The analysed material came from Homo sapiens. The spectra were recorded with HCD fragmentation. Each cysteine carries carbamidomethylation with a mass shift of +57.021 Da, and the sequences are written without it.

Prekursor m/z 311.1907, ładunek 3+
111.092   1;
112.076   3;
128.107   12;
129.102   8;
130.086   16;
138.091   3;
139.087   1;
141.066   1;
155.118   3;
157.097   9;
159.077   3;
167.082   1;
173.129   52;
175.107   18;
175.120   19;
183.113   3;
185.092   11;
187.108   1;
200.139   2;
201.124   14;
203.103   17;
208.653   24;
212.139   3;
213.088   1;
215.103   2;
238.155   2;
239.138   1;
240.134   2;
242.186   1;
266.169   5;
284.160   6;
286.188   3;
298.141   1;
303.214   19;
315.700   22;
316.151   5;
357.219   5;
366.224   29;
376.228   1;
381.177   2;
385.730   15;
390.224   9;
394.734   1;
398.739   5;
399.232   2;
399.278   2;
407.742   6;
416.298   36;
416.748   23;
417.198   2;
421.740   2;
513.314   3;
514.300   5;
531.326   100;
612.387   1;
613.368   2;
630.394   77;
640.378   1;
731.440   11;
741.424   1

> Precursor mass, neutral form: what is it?
Mass (neutral) 930.550 Da, computed as (m/z − 1.00728) × 3.

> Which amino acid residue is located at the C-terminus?
R (arginine).

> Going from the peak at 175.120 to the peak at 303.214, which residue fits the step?
The step is 128.094; lysine (K) has residue mass 128.095 and matches it.

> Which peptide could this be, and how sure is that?
VTTVDLKR
Assignment confidence: firm, 99%
Competing matches: none

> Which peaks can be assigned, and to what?
175.120 y1+
303.214 y2+
416.298 y3+
208.653 y3++
531.326 y4+
266.169 y4++
630.394 y5+
315.700 y5++
731.440 y6+
366.224 y6++
416.748 y7++
201.124 b2+
286.188 y2-NH3+
200.139 y3-NH3++
513.314 y4-H2O+
514.300 y4-NH3+
612.387 y5-H2O+
613.368 y5-NH3+
357.219 y6-H2O++
407.742 y7-H2O++
183.113 b2-H2O+
284.160 b3-H2O+
173.129 a2+
175.107 TT-CO internal
185.092 TT-H2O internal
187.108 VD-CO internal
203.103 TT internal
215.103 VD internal
242.186 LK internal
298.141 TVD-H2O internal
316.151 TVD internal
417.198 TTVD internal

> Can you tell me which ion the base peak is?
m/z 531.326 represents y4+, namely the last 4 residues (DLKR), charge 1+.